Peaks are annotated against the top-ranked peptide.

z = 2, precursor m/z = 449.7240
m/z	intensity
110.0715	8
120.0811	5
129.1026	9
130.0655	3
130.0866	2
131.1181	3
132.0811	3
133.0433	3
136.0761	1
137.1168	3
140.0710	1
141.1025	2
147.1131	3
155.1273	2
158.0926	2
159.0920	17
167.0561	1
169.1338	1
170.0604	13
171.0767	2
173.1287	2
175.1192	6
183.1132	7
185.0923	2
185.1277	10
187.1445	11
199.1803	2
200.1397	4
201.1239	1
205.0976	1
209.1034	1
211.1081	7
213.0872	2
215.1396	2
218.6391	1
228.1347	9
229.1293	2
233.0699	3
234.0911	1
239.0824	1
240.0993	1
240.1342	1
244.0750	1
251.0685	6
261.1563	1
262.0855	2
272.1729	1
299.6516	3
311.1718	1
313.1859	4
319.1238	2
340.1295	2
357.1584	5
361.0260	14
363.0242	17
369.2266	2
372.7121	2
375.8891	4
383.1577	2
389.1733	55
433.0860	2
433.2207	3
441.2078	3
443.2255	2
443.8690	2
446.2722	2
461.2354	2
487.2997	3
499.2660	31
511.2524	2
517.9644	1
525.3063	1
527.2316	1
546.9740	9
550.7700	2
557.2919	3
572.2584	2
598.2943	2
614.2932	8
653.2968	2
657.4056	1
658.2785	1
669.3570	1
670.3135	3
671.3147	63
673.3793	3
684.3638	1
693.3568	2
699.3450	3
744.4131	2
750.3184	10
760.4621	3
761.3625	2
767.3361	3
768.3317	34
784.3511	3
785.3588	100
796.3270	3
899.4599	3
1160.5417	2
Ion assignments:
| m/z | ion |
|---|---|
| 159.0920 | immonium W |
| 185.1277 | y1 |
| 200.1397 | a2 |
| 211.1081 | b2-NH3 |
| 228.1347 | b2 |
| 313.1859 | y2 |
| 383.1577 | b4-NH3 |
| 441.2078 | p-NH3++ |
| 499.2660 | y3 |
| 614.2932 | y4 |
| 671.3147 | y5 |
| 768.3317 | y6-NH3 |
| 785.3588 | y6 |
Peptide call: INGDWQR(+10) 99%
PTMs: a heavy SILAC label on R7
Chemical formula: C32[13C]6H57N9[15N]4O12
Precursor mass error: +0.2 ppm
Explained intensity: 47%
Protein: Leucine-rich PPR motif-containing protein, mitochondrial (LRPPRC, P42704)
Protein positions: 967-973
Organism: Homo sapiens

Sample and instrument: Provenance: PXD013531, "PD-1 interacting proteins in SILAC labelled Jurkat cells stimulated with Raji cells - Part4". Organism: Homo sapiens. Recorded for this sample: strain: Jurkat T cells with heavy-labelled Raji B cells; material: PD-1-OST affinity-purified complexes from cell lysate; extract: Strep-Tactin affinity purification. Digestion protease: trypsin. Acquisition was done on Orbitrap Fusion Lumos. Multiply charged fragments may be listed at their singly charged m/z, since the data were charge-deconvoluted.